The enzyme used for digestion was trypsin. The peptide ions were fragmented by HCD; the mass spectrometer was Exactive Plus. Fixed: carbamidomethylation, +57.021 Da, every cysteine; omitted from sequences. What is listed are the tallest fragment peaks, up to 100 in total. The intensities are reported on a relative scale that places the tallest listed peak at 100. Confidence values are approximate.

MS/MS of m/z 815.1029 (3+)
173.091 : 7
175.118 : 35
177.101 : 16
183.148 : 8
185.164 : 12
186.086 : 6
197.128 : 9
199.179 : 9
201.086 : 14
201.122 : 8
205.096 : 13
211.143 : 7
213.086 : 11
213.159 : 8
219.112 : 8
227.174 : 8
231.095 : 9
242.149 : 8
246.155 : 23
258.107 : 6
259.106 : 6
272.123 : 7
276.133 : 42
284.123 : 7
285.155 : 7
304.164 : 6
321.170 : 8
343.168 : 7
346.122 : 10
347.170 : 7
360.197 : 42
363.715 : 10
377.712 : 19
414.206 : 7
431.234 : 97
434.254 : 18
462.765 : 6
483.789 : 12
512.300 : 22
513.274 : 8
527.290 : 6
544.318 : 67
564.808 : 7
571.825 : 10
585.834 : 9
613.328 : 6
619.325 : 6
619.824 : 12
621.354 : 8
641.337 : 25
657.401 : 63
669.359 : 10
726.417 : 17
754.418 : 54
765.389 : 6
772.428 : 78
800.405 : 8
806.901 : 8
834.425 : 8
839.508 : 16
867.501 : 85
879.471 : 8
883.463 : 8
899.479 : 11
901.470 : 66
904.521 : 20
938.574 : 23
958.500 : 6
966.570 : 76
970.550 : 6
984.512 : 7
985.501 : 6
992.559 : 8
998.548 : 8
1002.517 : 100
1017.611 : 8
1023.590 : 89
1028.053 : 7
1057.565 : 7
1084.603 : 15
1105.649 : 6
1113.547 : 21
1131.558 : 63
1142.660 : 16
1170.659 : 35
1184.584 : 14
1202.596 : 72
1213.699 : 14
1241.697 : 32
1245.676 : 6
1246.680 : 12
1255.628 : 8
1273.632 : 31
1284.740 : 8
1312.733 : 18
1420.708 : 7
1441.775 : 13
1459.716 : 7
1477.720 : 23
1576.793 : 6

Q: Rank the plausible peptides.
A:
#1 VREQQLLVGFAAETEDLLANAR [very strong]

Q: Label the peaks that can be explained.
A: 175.118: y1 | 246.155: y2 | 360.197: y3 | 431.234: y4 | 544.318: y5 | 657.401: y6 | 772.428: y7 | 901.470: y8 | 1002.517: y9 | 1131.558: y10 | 1202.596: y11 | 1273.632: y12 | 1420.708: y13 | 1477.720: y14 | 1576.793: y15 | 513.274: b4 | 641.337: b5 | 321.170: b5^2+ | 754.418: b6 | 377.712: b6^2+ | 867.501: b7 | 434.254: b7^2+ | 966.570: b8 | 483.789: b8^2+ | 1023.590: b9 | 512.300: b9^2+ | 1170.659: b10 | 585.834: b10^2+ | 1241.697: b11 | 621.354: b11^2+ | 1312.733: b12 | 1441.775: b13 | 343.168: y3-NH3 | 414.206: y4-NH3 | 527.290: y5-NH3 | 883.463: y8-H2O | 984.512: y9-H2O | 1113.547: y10-H2O | 1184.584: y11-H2O | 1255.628: y12-H2O | 1459.716: y14-H2O | 839.508: a7 | 938.574: a8 | 1142.660: a10 | 1213.699: a11 | 1284.740: a12 | 173.091: internal AE-CO | 177.101: internal GF-CO | 185.164: internal LV-CO | 186.086: internal AN | 199.179: internal LL-CO | 201.086: internal AE | 205.096: internal GF | 213.086: internal ET-H2O | 213.159: internal LV | 219.112: internal FA | 227.174: internal LL | 231.095: internal ET | 242.149: internal QL | 258.107: internal EQ | 272.123: internal AAE | 276.133: internal GFA | 304.164: internal VGF | 346.122: internal TED | 347.170: internal GFAA

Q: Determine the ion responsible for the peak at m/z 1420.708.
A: m/z: 1420.708 | Ion: y13 | Description: the last 13 residues (FAAETEDLLANAR), charge 1+

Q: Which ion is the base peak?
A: m/z 1002.517 is due to y9, that is, the last 9 residues (TEDLLANAR), charge 1+.